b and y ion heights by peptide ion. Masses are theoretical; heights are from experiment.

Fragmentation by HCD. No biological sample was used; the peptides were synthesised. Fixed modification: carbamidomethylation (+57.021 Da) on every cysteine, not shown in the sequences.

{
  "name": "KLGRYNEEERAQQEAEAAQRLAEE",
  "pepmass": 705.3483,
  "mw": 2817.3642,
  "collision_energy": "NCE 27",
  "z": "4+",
  "mz_array": [148.060, 242.186, 277.103, 348.140, 373.196, 408.714, 431.233, 444.233, 461.224, 495.754, 534.938, 577.952, 601.631, 617.325, 644.645, 668.324, 673.844, 692.003, 737.873, 745.384, 786.723, 801.903, 816.421, 824.418, 848.097, 859.736, 866.424, 887.458, 891.111, 897.430, 901.943, 914.943, 966.464, 1001.982, 1016.501, 1037.501, 1087.538],
  "intensity_array": [0.50, 0.02, 0.13, 0.06, 0.03, 0.06, 0.02, 0.05, 0.03, 0.05, 0.14, 0.80, 0.68, 0.15, 0.81, 0.31, 0.03, 0.05, 0.13, 0.44, 0.33, 0.17, 0.54, 0.23, 1.00, 0.32, 0.49, 0.57, 0.99, 0.67, 0.48, 0.03, 0.59, 0.22, 0.29, 0.06, 0.12],
  "annotation": ["y1", "b2", "y2", "y3", "y6^2+", "y7^2+", "b7^2+", "y8^2+", "y4", "b8^2+", "b13^3+", "b14^3+", "b15^3+", "y5", "b16^3+", "b17^3+", "b11^2+", "b18^3+", "b12^2+", "y6", "b20^3+", "b13^2+", "y7", "b21^3+", "b22^3+", "y22^3+", "b14^2+", "y8", "b23^3+", "y23^3+", "b15^2+", "y16^2+", "b16^2+", "b17^2+", "y9", "b18^2+", "y10"]
}

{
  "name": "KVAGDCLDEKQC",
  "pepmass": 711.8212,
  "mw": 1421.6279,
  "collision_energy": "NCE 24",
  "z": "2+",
  "mz_array": [179.048, 228.171, 299.208, 307.107, 356.229, 435.202, 471.256, 558.771, 564.245, 598.240, 622.801, 631.287, 647.774, 679.272, 744.371, 792.356, 859.398, 952.386, 988.440, 1067.413, 1116.535, 1124.435, 1195.472, 1244.594, 1294.540],
  "intensity_array": [0.17, 0.13, 0.11, 0.37, 0.02, 0.20, 0.32, 0.05, 0.43, 0.09, 1.00, 0.04, 0.14, 0.14, 0.09, 0.03, 0.43, 0.27, 0.21, 0.05, 0.59, 0.15, 0.40, 0.08, 0.13],
  "annotation": ["y1", "b2", "b3", "y2", "b4", "y3", "b5", "b10^2+", "y4", "y10^2+", "b11^2+", "b6", "y11^2+", "y5", "b7", "y6", "b8", "y7", "b9", "y8", "b10", "y9", "y10", "b11", "y11"]
}

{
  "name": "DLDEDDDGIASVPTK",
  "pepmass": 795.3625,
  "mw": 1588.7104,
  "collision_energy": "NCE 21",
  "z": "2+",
  "mz_array": [147.113, 229.118, 248.160, 344.145, 345.213, 444.282, 473.188, 531.314, 588.215, 602.351, 681.307, 703.242, 737.849, 772.456, 818.269, 875.290, 887.483, 988.374, 1002.510, 1059.411, 1117.537, 1146.443, 1245.512, 1246.580, 1361.607],
  "intensity_array": [0.04, 0.14, 0.03, 0.14, 1.00, 0.12, 0.08, 0.18, 0.05, 0.32, 0.07, 0.02, 0.03, 0.09, 0.04, 0.05, 0.06, 0.11, 0.10, 0.07, 0.15, 0.04, 0.09, 0.15, 0.16],
  "annotation": ["y1", "b2", "y2", "b3", "y3", "y4", "b4", "y5", "b5", "y6", "y13^2+", "b6", "y14^2+", "y8", "b7", "b8", "y9", "b9", "y10", "b10", "y11", "b11", "b12", "y12", "y13"]
}

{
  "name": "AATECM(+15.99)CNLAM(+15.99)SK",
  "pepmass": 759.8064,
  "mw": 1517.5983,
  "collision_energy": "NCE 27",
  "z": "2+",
  "mz_array": [143.081, 147.113, 234.145, 244.129, 373.172, 381.180, 452.217, 493.709, 533.202, 565.301, 573.724, 638.245, 679.344, 680.238, 688.769, 724.288, 839.375, 954.311, 986.410, 1067.396, 1138.433, 1146.441, 1275.484, 1285.468, 1372.500, 1376.531],
  "intensity_array": [0.15, 0.13, 0.61, 0.26, 0.13, 0.65, 0.78, 0.04, 0.08, 0.23, 0.76, 0.22, 0.23, 0.19, 1.00, 0.15, 0.41, 0.05, 0.35, 0.15, 0.08, 0.56, 0.18, 0.07, 0.02, 0.06],
  "annotation": ["b2", "y1", "y2", "b3", "b4", "y3", "y4", "y8^2+", "b5", "y5", "y9^2+", "y10^2+", "y6", "b6", "y11^2+", "y12^2+", "y7", "b8", "y8", "b9", "b10", "y9", "y10", "b11", "b12", "y11"]
}

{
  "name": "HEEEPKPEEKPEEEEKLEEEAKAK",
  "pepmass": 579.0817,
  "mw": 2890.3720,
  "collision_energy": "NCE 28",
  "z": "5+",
  "mz_array": [147.113, 209.145, 218.150, 267.109, 273.666, 338.187, 346.245, 375.674, 396.151, 402.709, 417.282, 424.201, 444.214, 459.251, 487.228, 488.722, 521.258, 525.194, 530.242, 546.325, 553.243, 553.609, 573.257, 587.819, 596.307, 616.271, 617.291, 622.247, 639.321, 652.341, 658.969, 675.367, 682.336, 696.664, 714.686, 716.862, 750.342, 757.385, 781.383, 782.692, 804.410, 825.706, 829.910, 849.385, 917.494, 923.903, 958.478],
  "intensity_array": [0.09, 0.01, 0.11, 0.24, 0.01, 0.01, 0.02, 0.14, 0.11, 0.04, 0.07, 0.02, 0.04, 0.09, 0.05, 0.05, 0.01, 1.00, 0.03, 0.09, 0.06, 0.29, 0.06, 0.05, 0.01, 0.06, 0.16, 0.15, 0.03, 0.04, 0.05, 0.12, 0.03, 0.04, 0.96, 0.04, 0.08, 0.02, 0.03, 0.01, 0.07, 0.01, 0.10, 0.03, 0.02, 0.03, 0.03],
  "annotation": ["y1", "y4^2+", "y2", "b2", "y5^2+", "y6^2+", "y3", "b6^2+", "b3", "y7^2+", "y4", "b7^2+", "b11^3+", "y8^2+", "b12^3+", "b8^2+", "y13^3+", "b4", "b13^3+", "y5", "b9^2+", "y14^3+", "b14^3+", "y10^2+", "y15^3+", "b15^3+", "b10^2+", "b5", "y16^3+", "y11^2+", "b16^3+", "y6", "y17^3+", "b17^3+", "y18^3+", "y12^2+", "b6", "y19^3+", "y13^2+", "b19^3+", "y7", "b20^3+", "y14^2+", "b21^3+", "y8", "b15^2+", "y16^2+"]
}

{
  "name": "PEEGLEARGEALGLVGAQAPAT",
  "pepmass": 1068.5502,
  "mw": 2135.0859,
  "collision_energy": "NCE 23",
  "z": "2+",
  "mz_array": [191.103, 227.103, 288.155, 356.145, 359.193, 413.167, 487.251, 526.251, 558.288, 570.270, 615.310, 626.812, 655.293, 655.323, 711.865, 714.378, 726.330, 761.399, 789.910, 825.428, 827.462, 882.432, 884.484, 889.458, 924.976, 939.453, 955.503, 973.503, 997.568, 1009.021, 1139.533, 1252.617, 1254.669, 1309.638, 1410.770, 1422.722, 1481.807, 1521.791, 1578.812, 1610.850, 1649.849, 1777.908, 1780.955, 1848.945, 1909.998],
  "intensity_array": [0.02, 0.02, 0.83, 0.04, 0.28, 0.01, 0.08, 0.03, 0.03, 0.01, 0.13, 0.01, 0.03, 0.03, 0.10, 0.09, 0.02, 0.14, 0.08, 0.12, 0.02, 0.05, 0.07, 0.48, 1.00, 0.01, 0.01, 0.06, 0.04, 0.21, 0.09, 0.18, 0.01, 0.06, 0.02, 0.16, 0.03, 0.33, 0.05, 0.02, 0.12, 0.13, 0.02, 0.33, 0.01],
  "annotation": ["y2", "b2", "y3", "b3", "y4", "b4", "y5", "b5", "y6", "b11^2+", "y7", "b12^2+", "b6", "b13^2+", "b14^2+", "y8", "b7", "b15^2+", "b16^2+", "b17^2+", "y9", "b8", "y10", "b18^2+", "b19^2+", "b9", "y20^2+", "b20^2+", "y11", "b21^2+", "b11", "b12", "y14", "b13", "y15", "b14", "y16", "b15", "b16", "y17", "b17", "b18", "y19", "b19", "y20"]
}

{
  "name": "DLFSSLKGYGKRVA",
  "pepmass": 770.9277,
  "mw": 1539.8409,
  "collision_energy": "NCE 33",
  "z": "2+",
  "mz_array": [189.123, 229.118, 345.224, 375.716, 376.187, 439.764, 463.219, 496.306, 530.341, 539.822, 550.251, 583.338, 656.872, 676.870, 693.404, 713.414, 750.426],
  "intensity_array": [0.02, 0.79, 0.11, 0.02, 0.27, 0.14, 0.06, 0.04, 0.22, 0.07, 0.02, 0.12, 0.12, 0.02, 0.15, 0.04, 1.00],
  "annotation": ["y2", "b2", "y3", "y7^2+", "b3", "y8^2+", "b4", "y9^2+", "y5", "y10^2+", "b5", "y11^2+", "y12^2+", "b12^2+", "y6", "y13^2+", "y7"]
}

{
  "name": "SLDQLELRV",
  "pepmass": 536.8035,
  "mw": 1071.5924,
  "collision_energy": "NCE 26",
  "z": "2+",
  "mz_array": [118.086, 201.123, 274.187, 316.150, 379.232, 387.271, 436.745, 444.209, 478.264, 493.287, 516.314, 557.293, 629.398, 686.336, 757.457, 872.484, 955.521, 985.568],
  "intensity_array": [0.02, 0.39, 0.11, 0.14, 0.02, 0.14, 0.08, 0.08, 0.08, 0.02, 0.38, 0.06, 0.41, 0.02, 0.26, 1.00, 0.01, 0.01],
  "annotation": ["y1", "b2", "y2", "b3", "y6^2+", "y3", "y7^2+", "b4", "b8^2+", "y8^2+", "y4", "b5", "y5", "b6", "y6", "y7", "b8", "y8"]
}

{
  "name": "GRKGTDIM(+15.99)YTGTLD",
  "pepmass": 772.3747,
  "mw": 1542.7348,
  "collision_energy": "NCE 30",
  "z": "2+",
  "mz_array": [214.130, 247.129, 342.225, 348.177, 405.198, 438.224, 500.294, 506.246, 519.755, 570.279, 598.790, 615.321, 649.314, 669.309, 705.856, 728.405, 875.440, 1038.504, 1139.551, 1196.573, 1297.620],
  "intensity_array": [0.15, 0.85, 0.13, 0.11, 0.16, 0.13, 0.08, 0.30, 0.26, 0.36, 0.31, 0.79, 1.00, 0.14, 0.73, 0.46, 0.48, 0.37, 0.20, 0.23, 0.17],
  "annotation": ["b2", "y2", "b3", "y3", "y4", "b8^2+", "b5", "y5", "b9^2+", "b10^2+", "b11^2+", "b6", "b12^2+", "y6", "b13^2+", "b7", "b8", "b9", "b10", "b11", "b12"]
}

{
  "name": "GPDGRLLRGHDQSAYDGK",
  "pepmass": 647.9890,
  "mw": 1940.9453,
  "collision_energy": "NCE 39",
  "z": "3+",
  "mz_array": [147.113, 155.081, 204.134, 270.108, 319.161, 327.130, 433.254, 461.764, 482.225, 483.231, 530.294, 553.262, 587.807, 596.315, 640.294, 651.837, 695.353, 709.399, 730.368, 730.871, 768.352, 812.403, 865.500, 869.916, 883.379, 898.427],
  "intensity_array": [0.37, 0.09, 1.00, 0.07, 0.24, 0.01, 0.03, 0.03, 0.08, 0.06, 0.10, 0.03, 0.99, 0.11, 0.04, 0.09, 0.17, 0.04, 0.03, 0.22, 0.02, 0.09, 0.03, 0.41, 0.02, 0.08],
  "annotation": ["y1", "b2", "y2", "b3", "y3", "b4", "b8^2+", "b9^2+", "y4", "b5", "b10^2+", "y5", "b11^2+", "b6", "y6", "b12^2+", "b13^2+", "b7", "y13^2+", "b14^2+", "y7", "b15^2+", "b8", "b16^2+", "y8", "b17^2+"]
}

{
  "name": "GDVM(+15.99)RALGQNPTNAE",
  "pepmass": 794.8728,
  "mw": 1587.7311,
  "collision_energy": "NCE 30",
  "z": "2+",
  "mz_array": [148.060, 173.056, 219.098, 272.124, 333.140, 419.159, 434.188, 472.735, 529.756, 531.241, 575.261, 578.282, 585.797, 628.806, 645.284, 646.298, 659.314, 685.828, 721.346, 759.382, 816.403, 830.364, 943.448, 944.462, 1014.485, 1058.505, 1170.586, 1256.605, 1317.622, 1370.648],
  "intensity_array": [0.08, 0.01, 0.15, 0.04, 0.18, 0.03, 0.05, 0.03, 0.16, 0.85, 0.10, 0.07, 0.02, 0.09, 0.17, 0.22, 0.01, 0.07, 0.37, 0.59, 0.12, 0.05, 0.02, 0.44, 0.02, 1.00, 0.03, 0.13, 0.01, 0.03],
  "annotation": ["y1", "b2", "y2", "b3", "y3", "b4", "y4", "b9^2+", "b10^2+", "y5", "b5", "b11^2+", "y11^2+", "b12^2+", "y6", "b6", "y12^2+", "b13^2+", "b14^2+", "b7", "b8", "y8", "y9", "b9", "y10", "b10", "y11", "b12", "y12", "b13"]
}

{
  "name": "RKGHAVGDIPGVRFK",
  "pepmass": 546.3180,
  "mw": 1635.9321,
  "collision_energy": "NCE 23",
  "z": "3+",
  "mz_array": [147.113, 275.664, 325.198, 352.216, 353.709, 408.758, 411.222, 466.272, 467.764, 479.284, 494.782, 516.291, 544.317, 550.321, 579.835, 594.336, 606.372, 672.386, 703.425, 816.509, 821.438, 931.536, 934.522, 988.557],
  "intensity_array": [0.03, 0.03, 0.21, 0.38, 0.05, 0.13, 0.40, 0.01, 1.00, 0.01, 0.01, 0.06, 0.02, 0.02, 0.02, 0.02, 0.04, 0.02, 0.65, 0.04, 0.09, 0.02, 0.13, 0.06],
  "annotation": ["y1", "b5^2+", "b6^2+", "y6^2+", "b7^2+", "y7^2+", "b8^2+", "y8^2+", "b9^2+", "b4", "y9^2+", "b10^2+", "y10^2+", "b5", "y11^2+", "b12^2+", "y5", "b13^2+", "y6", "y7", "b8", "y8", "b9", "y9"]
}

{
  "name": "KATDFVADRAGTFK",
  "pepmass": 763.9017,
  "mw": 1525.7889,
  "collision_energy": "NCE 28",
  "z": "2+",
  "mz_array": [147.113, 200.139, 294.181, 301.187, 416.214, 452.250, 523.287, 538.280, 556.298, 563.282, 613.812, 617.315, 662.351, 664.336, 679.389, 690.849, 699.854, 794.416, 848.415, 865.453, 964.521, 1111.589, 1226.616, 1327.664, 1380.691, 1398.701],
  "intensity_array": [0.22, 0.22, 0.14, 0.13, 0.43, 0.07, 0.08, 0.07, 0.09, 0.16, 0.08, 0.08, 0.31, 0.54, 0.29, 0.46, 1.00, 0.17, 0.25, 0.60, 0.43, 0.66, 0.24, 0.34, 0.08, 0.21],
  "annotation": ["y1", "b2", "y2", "b3", "b4", "y4", "y5", "b10^2+", "y10^2+", "b5", "y11^2+", "b12^2+", "b6", "y12^2+", "y6", "b13^2+", "y13^2+", "y7", "b8", "y8", "y9", "y10", "y11", "y12", "b13", "y13"]
}